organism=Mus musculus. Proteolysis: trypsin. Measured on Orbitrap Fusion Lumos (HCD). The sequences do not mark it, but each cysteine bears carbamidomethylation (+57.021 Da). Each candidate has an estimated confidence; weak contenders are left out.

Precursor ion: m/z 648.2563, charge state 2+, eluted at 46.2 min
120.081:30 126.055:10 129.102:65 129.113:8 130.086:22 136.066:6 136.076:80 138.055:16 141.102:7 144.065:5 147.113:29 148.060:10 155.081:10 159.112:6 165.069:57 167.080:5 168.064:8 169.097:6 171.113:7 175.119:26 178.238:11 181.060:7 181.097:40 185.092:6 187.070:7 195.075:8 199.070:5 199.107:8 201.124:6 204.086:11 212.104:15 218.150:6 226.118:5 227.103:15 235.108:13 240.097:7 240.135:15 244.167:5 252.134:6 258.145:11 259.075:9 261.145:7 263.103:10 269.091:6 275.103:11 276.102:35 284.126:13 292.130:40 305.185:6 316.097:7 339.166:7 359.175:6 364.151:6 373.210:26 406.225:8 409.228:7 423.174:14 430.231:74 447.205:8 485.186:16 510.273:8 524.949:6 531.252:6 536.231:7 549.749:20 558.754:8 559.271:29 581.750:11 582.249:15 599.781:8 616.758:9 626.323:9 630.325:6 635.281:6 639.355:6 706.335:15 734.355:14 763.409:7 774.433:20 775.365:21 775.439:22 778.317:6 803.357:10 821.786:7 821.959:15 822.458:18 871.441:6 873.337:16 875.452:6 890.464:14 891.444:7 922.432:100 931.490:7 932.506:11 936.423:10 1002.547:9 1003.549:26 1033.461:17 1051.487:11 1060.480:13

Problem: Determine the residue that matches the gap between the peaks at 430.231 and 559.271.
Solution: Gap of 129.040 observed, consistent with residue mass 129.043 for glutamate (E).

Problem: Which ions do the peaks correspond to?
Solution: 147.113 (y1 +K), 373.210 (y3 +PE), 430.231 (y4 +G), 559.271 (y5 +E), 706.335 (y6 +F), 873.337 (y7 +S(ph)), 276.102 (b2 +M(ox)Q), 423.174 (b3 +F), 129.102 (y1-H2O), 130.086 (y1-NH3), 258.145 (y2-H2O), 775.365 (y7-H3PO4), 922.432 (y8-H3PO4), 212.104 (b2-CH4SO), 259.075 (b2-NH3), 359.175 (b3-CH4SO), 284.126 (int(EGP)), 120.081 (imm. F)

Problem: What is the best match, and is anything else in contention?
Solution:
- M(ox)QFS(ph)FEGPEK | almost certain

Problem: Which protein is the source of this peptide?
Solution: IQ motif and SEC7 domain-containing protein 1 (Iqsec1, Q8R0S2), residues 176 to 185.

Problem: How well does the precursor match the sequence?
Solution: The theoretical m/z is 648.2543, which gives an error of +3.0 ppm.